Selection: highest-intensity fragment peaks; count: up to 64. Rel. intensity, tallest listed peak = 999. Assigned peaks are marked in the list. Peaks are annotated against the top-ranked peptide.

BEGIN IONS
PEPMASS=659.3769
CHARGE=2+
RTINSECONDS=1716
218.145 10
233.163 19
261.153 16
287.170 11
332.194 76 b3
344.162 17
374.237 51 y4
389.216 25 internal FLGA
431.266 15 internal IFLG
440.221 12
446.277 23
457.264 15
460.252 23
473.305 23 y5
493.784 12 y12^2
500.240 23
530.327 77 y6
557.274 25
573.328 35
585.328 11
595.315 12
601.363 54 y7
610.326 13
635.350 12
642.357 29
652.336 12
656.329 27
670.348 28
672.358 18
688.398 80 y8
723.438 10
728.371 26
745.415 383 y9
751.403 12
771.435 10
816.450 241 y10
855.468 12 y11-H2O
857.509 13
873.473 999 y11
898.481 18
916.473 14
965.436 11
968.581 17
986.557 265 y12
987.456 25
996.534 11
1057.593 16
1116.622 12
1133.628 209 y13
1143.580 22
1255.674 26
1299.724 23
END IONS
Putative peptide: AIFLGAGSAGVGVAK
Reliability: 0.99
Competing matches: none
Modifications: none
Elemental formula: C60H100N16O17
Theoretical neutral mass: 1316.7452 Da
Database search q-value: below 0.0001
Protein match: Malic enzyme (PDIGIT_LOCUS8353, A0A9W4UGG4)
Residues: 328-342
Protein's organism: Periconia digitata
Precursor neutral mass: 1316.739 Da

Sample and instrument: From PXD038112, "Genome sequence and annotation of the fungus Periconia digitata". Origin (species): Periconia digitata. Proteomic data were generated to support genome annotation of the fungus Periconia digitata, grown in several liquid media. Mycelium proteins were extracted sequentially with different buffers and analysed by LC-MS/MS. The sample: strain: Y3 (CNCM I-4278); material: mycelium. Proteolytic enzyme: trypsin. Tandem mass spectra were obtained on timsTOF Pro.